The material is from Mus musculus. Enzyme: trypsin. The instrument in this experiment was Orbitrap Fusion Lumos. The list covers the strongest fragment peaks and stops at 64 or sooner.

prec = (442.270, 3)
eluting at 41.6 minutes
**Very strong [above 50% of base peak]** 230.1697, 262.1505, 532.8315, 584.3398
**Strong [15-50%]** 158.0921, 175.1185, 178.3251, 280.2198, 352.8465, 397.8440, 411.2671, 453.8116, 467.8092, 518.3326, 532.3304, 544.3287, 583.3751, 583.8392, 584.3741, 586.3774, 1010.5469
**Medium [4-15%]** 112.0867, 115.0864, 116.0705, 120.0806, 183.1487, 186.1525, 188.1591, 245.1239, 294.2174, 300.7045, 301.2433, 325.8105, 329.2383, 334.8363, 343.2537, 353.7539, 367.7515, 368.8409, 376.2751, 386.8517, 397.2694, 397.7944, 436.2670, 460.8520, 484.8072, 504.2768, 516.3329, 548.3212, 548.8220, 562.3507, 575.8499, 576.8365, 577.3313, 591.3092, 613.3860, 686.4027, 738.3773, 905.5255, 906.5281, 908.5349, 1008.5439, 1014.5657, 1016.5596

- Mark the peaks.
  175.1185,y1 +R
262.1505,y2 +S
504.2768,y4 +LE
591.3092,y5 +S
738.3773,y6 +F
294.2174,b1²⁺ +[TMT6plex]-K[TMT6plex]
367.7515,b2²⁺ +F
411.2671,b3²⁺ +S
467.8092,b4²⁺ +L
532.3304,b5²⁺ +E
575.8499,b6²⁺ +S
158.0921,y1-NH3
245.1239,y2-NH3
436.2670,precursor-H2O³⁺
112.0867,Imm-R-NH3
120.0806,Imm-F
230.1697,intact tag
532.8315,b5²⁺ 13C

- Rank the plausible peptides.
  [TMT6plex]-K[TMT6plex]FSLESR
Chance of being right: 99%

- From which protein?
  Obscurin (Obscn, A2AAJ9), residues 8106 to 8112.